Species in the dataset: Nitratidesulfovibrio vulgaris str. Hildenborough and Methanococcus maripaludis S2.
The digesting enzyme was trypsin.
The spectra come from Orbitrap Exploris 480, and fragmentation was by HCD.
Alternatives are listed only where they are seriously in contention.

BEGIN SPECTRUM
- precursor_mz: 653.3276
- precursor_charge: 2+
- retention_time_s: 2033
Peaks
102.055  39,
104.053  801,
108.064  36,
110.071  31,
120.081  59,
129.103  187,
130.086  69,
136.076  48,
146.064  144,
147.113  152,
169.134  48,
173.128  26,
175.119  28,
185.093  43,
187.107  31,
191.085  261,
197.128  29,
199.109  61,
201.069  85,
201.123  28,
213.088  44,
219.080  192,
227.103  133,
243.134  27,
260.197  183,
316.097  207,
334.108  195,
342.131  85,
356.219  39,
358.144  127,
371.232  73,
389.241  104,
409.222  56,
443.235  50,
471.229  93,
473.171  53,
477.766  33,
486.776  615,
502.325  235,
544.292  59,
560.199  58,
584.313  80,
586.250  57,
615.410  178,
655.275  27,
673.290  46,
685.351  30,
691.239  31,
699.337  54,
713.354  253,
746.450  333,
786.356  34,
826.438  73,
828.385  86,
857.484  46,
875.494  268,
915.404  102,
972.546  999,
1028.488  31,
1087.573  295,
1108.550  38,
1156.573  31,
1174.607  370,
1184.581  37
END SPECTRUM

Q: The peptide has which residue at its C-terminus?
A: K, that is, lysine.

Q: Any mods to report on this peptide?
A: No reportable modification.

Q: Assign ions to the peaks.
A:
m/z 147.113: y1
m/z 260.197: y2
m/z 389.241: y3
m/z 502.325: y4
m/z 615.410: y5
m/z 746.450: y6
m/z 875.494: y7
m/z 972.546: y8
m/z 486.776: y8++
m/z 1087.573: y9
m/z 544.292: y9++
m/z 1174.607: y10
m/z 219.080: b2
m/z 334.108: b3
m/z 560.199: b5
m/z 691.239: b6
m/z 129.103: y1-H2O
m/z 130.086: y1-NH3
m/z 371.232: y3-H2O
m/z 857.484: y7-H2O
m/z 201.069: b2-H2O
m/z 316.097: b3-H2O
m/z 191.085: a2
m/z 185.093: DP-CO internal
m/z 199.109: PE-CO internal
m/z 213.088: DP internal
m/z 227.103: PE internal
m/z 243.134: LE internal
m/z 342.131: DPE internal
m/z 356.219: ILE internal
m/z 358.144: PEM internal
m/z 471.229: PEMI internal
m/z 473.171: DPEM internal
m/z 584.313: PEMIL internal
m/z 713.354: PEMILE internal
m/z 102.055: immonium E
m/z 104.053: immonium M

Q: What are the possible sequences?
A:
* MSDPEMILEIK 99%

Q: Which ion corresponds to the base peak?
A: The peak at m/z 972.546 is y8: the last 8 residues (PEMILEIK), charge 1+.

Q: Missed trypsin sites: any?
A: No site was missed.

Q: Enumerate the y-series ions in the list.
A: y1, y2, y3, y4, y5, y6, y7, y8, y9 and y10.

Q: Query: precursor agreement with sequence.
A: The theoretical value, m/z 653.3251, yields a relative error of +3.9 ppm.